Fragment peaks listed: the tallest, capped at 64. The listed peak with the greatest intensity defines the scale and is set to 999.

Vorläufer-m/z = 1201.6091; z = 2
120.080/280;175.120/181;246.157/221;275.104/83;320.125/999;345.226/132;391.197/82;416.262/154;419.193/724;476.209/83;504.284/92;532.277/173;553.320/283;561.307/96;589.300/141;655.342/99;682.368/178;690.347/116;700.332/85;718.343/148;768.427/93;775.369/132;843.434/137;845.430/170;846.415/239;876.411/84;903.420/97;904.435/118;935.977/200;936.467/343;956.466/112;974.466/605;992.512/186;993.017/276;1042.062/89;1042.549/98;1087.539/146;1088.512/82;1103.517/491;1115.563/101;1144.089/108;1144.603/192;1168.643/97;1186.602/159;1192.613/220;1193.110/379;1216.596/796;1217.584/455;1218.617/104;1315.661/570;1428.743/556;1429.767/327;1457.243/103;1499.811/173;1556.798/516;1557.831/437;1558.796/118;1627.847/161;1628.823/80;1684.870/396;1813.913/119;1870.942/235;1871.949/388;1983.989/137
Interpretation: DGFVLGEGAGALVLEEYEHAVAR (99%)
Calculated monoisotopic mass: 2401.1914 Da | Precursor mass error: +5.1 ppm | Intensity explained: 79% | Bond coverage: 22 of 22 | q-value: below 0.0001 | Protein match: 3-oxoacyl-[acyl-carrier-protein] synthase 2 (Celly_1253, F0RGQ2) | Species: Cellulophaga lytica | Order not shown by the fragments: none
Ions assigned: 120.080 immonium F | 175.120 y1 | 246.157 y2 | 320.125 b3 | 345.226 y3 | 391.197 a4 | 416.262 y4 | 419.193 b4 | 504.284 a5 | 532.277 b5 | 553.320 y5 | 561.307 a6 | 589.300 b6 | 682.368 y6 | 690.347 a7 | 700.332 b7-H2O | 718.343 b7 | 775.369 b8 | 845.430 y7 | 846.415 b9 | 903.420 b10 | 935.977 y18++ | 956.466 y8-H2O | 974.466 b11 | 992.512 y19++ | 993.017 y19++ isotope | 1042.062 y20++ | 1087.539 b12 | 1103.517 y9 | 1115.563 y21++ | 1144.089 y22++ | 1186.602 b13 | 1192.613 parent-H2O++ | 1193.110 parent-NH3++ | 1216.596 y10 | 1315.661 y11 | 1428.743 b15 | 1499.811 y13 | 1556.798 y14 | 1627.847 y15 | 1684.870 y16 | 1813.913 y17 | 1870.942 y18 | 1871.949 y18 isotope | 1983.989 y19

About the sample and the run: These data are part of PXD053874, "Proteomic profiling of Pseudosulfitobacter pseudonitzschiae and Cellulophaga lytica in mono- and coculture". Species listed for the study: Cellulophaga lytica and Pseudosulfitobacter pseudonitzschiae. Experimental condition: material: cells from agar colonies; medium: RMAR agar (1.2% agar). Peptides were generated by digestion with trypsin. Instrument: Orbitrap Exploris 480; fragmentation: HCD.